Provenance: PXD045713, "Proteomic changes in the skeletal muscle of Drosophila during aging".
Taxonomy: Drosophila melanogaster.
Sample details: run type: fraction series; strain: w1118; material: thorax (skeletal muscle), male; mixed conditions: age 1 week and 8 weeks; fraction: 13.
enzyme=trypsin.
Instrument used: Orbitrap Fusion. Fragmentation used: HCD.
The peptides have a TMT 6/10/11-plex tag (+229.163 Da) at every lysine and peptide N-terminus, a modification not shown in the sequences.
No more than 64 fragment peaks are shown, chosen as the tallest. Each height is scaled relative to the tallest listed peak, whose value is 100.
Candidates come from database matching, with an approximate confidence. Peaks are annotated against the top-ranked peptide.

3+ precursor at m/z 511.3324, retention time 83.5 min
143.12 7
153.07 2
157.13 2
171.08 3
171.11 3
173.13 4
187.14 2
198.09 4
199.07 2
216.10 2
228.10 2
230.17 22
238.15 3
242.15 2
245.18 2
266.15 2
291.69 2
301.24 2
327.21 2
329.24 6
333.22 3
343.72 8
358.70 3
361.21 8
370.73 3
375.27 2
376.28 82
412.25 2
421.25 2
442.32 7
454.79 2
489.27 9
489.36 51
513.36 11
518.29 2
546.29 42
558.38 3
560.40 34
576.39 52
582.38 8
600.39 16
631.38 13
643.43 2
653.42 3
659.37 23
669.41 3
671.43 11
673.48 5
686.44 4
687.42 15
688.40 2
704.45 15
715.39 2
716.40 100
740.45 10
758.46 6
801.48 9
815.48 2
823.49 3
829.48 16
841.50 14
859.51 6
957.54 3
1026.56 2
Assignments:
ion	m/z
y1	376.28
y2	489.36
y2++	245.18
y3	560.40
y4	673.48
b1	329.24
b2	442.32
b3	513.36
b4	600.39
b5	671.43
b6	758.46
b7	859.51
b4-H2O	582.38
b5-H2O	653.42
b6-H2O	740.45
b7-H2O	841.50
a1	301.24
a5	643.43
cleaved tag	230.17
Peptide call: VIASASTIALK
Confidence: high
Other contenders: none close
PTMs: only the fixed ones
Calculated mass: 1530.9751 Da
Matched intensity: 43%
Protein match: CLIP-associating protein (chb, Q9NBD7)
Residues: 422-432
Taxon: Drosophila melanogaster
Precursor neutral mass: 1530.975 Da
Residues the ladder does not order: none
Likely also present: MQGLGLQSLK (3+, m/z 511.65): b2 489.27, b3 546.29, y3 576.39, b4 659.37, y4 704.45, b5 716.40, b6 829.48, b7 957.54